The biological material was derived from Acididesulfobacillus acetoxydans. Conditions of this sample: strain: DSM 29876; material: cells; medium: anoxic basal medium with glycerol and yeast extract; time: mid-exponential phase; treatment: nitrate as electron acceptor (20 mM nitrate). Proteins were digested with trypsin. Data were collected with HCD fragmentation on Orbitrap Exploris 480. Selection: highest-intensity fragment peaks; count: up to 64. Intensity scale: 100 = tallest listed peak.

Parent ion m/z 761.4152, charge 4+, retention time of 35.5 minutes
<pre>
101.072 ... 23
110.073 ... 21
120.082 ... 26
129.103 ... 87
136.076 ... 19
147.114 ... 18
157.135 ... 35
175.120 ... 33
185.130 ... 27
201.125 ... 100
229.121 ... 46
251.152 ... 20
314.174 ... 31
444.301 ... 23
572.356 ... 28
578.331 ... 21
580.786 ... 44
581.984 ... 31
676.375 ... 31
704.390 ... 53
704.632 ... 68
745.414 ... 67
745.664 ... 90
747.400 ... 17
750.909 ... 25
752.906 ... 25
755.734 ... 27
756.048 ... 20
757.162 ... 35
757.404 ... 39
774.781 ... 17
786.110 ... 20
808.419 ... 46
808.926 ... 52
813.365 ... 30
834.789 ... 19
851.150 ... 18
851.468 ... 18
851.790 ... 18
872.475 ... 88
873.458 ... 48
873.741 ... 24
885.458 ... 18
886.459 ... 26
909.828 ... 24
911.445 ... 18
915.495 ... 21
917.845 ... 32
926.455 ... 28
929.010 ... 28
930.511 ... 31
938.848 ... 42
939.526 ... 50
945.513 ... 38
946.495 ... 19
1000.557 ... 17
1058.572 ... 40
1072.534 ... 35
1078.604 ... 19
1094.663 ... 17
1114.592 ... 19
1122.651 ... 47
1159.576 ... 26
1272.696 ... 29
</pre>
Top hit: DIAQLM[Oxidation]KAEGLIKDVETIQDDKQGVIR
Confidence: high
Next best: n/a
Mods: oxidation on M6
Elemental formula: C130H224N36O45S
Calculated mass: 3041.6067 Da
Error: +8.2 ppm
Explained intensity: 46%
Measured neutral mass: 3041.632 Da
Order not shown by the fragments: D1-I2, A3-L5, M6-A8, G10-L11, V15-E16, T17-I18, D21-K22, G24-I26
Fragment annotation: Q immonium (101.072), y1 (175.120), a2 (201.125), b2 (229.121), y4 (444.301), y5 (572.356), y15^3 (581.984), y18^3 (676.375), y25^4 (704.390), parent-CH4SO^4 (745.414), parent-CH4SO^4 M+1 (745.664), y13^2 (750.909), parent-NH3^4 (757.162), y14^2 (808.419), y14^2 M+1 (808.926), y22^3 (834.789), y15^2 (872.475), y16^2 (929.010), y8 (930.511), y25^3 (938.848), y9 (1058.572), y19^2 (1078.604), b20^2 (1114.592), y11 (1272.696)